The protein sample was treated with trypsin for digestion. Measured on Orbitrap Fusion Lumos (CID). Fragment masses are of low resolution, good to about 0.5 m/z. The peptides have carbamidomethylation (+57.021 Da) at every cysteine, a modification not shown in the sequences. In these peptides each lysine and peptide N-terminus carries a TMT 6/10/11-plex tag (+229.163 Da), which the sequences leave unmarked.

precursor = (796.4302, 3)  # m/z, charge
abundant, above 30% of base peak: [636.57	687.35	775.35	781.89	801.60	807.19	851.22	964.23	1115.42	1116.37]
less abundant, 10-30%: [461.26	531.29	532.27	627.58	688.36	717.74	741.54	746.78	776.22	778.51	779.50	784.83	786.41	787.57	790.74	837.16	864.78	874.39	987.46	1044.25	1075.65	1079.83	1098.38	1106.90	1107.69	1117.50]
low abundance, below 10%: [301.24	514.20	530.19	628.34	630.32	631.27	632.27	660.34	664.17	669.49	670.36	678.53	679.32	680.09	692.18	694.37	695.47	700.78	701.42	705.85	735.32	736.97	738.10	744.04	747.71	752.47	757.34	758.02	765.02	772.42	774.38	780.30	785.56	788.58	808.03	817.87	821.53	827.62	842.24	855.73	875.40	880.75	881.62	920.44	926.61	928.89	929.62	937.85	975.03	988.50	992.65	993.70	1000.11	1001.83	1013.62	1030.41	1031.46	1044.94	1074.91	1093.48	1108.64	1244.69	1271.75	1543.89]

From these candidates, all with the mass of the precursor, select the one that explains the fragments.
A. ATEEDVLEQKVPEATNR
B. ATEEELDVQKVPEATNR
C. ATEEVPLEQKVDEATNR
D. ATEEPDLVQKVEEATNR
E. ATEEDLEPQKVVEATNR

A. b and y ions matched to peaks: 24 for A, 18 for B, 12 for C, 14 for D and 13 for E.

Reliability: 0.99
Marked peaks: b1 = 301.24, y4 = 461.26, b3 = 531.29, y9-H2O++ = 627.58, y9++ = 636.57, b4 = 660.34, y6-NH3 = 670.36, y6 = 687.35, y6 iso1 = 688.36, y10++ = 700.78, b5 = 775.35, b5 iso1 = 776.22, y7 = 786.41, p-H2O+++ = 790.74, b10++ = 801.60, y12++ = 807.19, b11++ = 851.22, y13++ = 864.78, b6 = 874.39, b6 iso1 = 875.40, y14++ = 928.89, b13++ = 964.23, b7 = 987.46, b7 iso1 = 988.50, y15++ = 993.70, y16++ = 1044.25, b16++ = 1106.90, b9 = 1244.69, y9 = 1271.75